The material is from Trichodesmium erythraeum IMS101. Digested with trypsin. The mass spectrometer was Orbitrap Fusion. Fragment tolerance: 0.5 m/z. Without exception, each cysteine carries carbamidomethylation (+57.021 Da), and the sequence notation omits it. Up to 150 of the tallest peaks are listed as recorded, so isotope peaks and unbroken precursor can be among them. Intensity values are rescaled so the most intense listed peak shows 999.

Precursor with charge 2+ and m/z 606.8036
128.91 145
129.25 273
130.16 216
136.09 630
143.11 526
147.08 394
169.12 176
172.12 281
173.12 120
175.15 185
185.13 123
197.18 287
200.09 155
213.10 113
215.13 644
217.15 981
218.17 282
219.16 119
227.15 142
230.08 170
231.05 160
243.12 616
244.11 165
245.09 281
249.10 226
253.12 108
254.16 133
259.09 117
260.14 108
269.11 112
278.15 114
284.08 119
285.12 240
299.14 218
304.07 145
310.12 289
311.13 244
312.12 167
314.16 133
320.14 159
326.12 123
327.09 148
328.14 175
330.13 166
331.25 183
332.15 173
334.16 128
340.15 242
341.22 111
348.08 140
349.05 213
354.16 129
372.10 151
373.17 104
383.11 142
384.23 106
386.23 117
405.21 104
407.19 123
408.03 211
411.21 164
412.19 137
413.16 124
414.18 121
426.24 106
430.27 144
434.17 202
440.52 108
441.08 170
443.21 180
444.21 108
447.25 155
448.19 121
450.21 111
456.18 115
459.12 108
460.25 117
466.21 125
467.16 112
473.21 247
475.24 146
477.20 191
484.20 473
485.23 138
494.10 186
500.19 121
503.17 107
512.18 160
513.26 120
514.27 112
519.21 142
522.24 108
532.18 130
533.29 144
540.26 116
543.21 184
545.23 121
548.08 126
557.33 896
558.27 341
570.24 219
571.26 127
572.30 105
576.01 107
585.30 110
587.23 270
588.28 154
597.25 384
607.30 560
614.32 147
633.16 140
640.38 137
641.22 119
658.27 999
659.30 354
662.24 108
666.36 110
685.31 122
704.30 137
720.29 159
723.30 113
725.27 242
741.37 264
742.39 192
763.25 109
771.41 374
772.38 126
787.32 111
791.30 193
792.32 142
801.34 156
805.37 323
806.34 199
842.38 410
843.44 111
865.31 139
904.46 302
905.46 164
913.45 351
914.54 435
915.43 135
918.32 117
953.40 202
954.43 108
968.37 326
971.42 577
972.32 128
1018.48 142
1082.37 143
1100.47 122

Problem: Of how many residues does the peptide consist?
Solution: A total of 10 residues.

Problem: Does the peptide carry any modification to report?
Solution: Yes, the peptide has oxidation on M4.

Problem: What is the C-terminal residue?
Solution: That is lysine (K).

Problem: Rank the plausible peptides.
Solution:
#1 MLYM[+15.9949]TPEIAK | 0.99

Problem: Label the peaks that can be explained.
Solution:
imm Y: 136.09
y1: 147.08
y2-18: 200.09
a2: 217.15
b2: 245.09
y3-17: 314.16
y3: 331.25
y4-17: 443.21
y4: 460.25
y5: 557.33
y5 13C: 558.27
y6: 658.27
y6 13C: 659.30
y7: 805.37
y7 13C: 806.34
y8: 968.37

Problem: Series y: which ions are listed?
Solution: y1, y3, y4, y5, y6, y7 and y8.

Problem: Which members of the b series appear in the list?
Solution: b2.

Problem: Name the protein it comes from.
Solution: ATP-dependent Clp protease proteolytic subunit (Tery_1246, Q116I1), residues 197 to 206.